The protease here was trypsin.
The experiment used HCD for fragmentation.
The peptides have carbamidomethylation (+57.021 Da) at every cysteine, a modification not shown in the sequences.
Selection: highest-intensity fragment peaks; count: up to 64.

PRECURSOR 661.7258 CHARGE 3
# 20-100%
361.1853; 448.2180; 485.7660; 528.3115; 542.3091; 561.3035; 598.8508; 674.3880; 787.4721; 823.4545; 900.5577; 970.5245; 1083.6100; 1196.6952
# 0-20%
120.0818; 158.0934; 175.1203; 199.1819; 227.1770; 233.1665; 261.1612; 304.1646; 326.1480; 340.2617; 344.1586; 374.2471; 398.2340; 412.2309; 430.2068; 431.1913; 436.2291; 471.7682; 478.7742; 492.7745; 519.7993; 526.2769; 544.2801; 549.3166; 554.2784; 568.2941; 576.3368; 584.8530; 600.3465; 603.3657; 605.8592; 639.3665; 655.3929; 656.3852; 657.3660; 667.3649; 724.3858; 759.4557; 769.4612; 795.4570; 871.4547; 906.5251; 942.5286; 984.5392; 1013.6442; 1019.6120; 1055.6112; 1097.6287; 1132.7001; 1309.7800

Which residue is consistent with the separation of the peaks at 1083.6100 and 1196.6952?
Observed difference: 113.0852. Matching residue: leucine or isoleucine (L/I). Residue mass: 113.0841.

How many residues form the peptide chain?
It contains 18 residues.

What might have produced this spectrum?
VGLM(ox)HIGVFILLLLSGER (confidence 99%)

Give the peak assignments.
120.0818 is Imm-F; 158.0934 is y1-NH3; 175.1203 is y1; 199.1819 is internal-IL-CO; 227.1770 is internal-IL; 233.1665 is internal-FI-CO; 261.1612 is internal-FI; 304.1646 is y2; 340.2617 is internal-ILL; 344.1586 is y3-NH3; 361.1853 is y3; 374.2471 is internal-FIL; 412.2309 is b8++; 430.2068 is y4-H2O; 431.1913 is y4-NH3; 448.2180 is y4; 485.7660 is b9++; 542.3091 is b10++; 544.2801 is y5-NH3; 554.2784 is b5; 561.3035 is y5; 598.8508 is b11++; 603.3657 is b6-CH4SO; 639.3665 is a6; 655.3929 is b12++; 657.3660 is y6-NH3; 667.3649 is b6; 674.3880 is y6; 724.3858 is b7; 759.4557 is b8-CH4SO; 769.4612 is y7-H2O; 787.4721 is y7; 795.4570 is a8; 823.4545 is b8; 900.5577 is y8; 906.5251 is b9-CH4SO; 942.5286 is a9; 970.5245 is b9; 1013.6442 is y9; 1019.6120 is b10-CH4SO; 1055.6112 is a10; 1083.6100 is b10; 1132.7001 is b11-CH4SO; 1196.6952 is b11; 1309.7800 is b12

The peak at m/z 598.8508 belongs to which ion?
m/z 598.8508 is assigned as b11++, that is, the first 11 residues (VGLMHIGVFIL), charge 2+.

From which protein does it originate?
Protein HID1 (HID1, Q8IV36), residues 416 to 433.

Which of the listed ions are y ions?
y1, y2, y3, y4, y5, y6, y7, y8 and y9.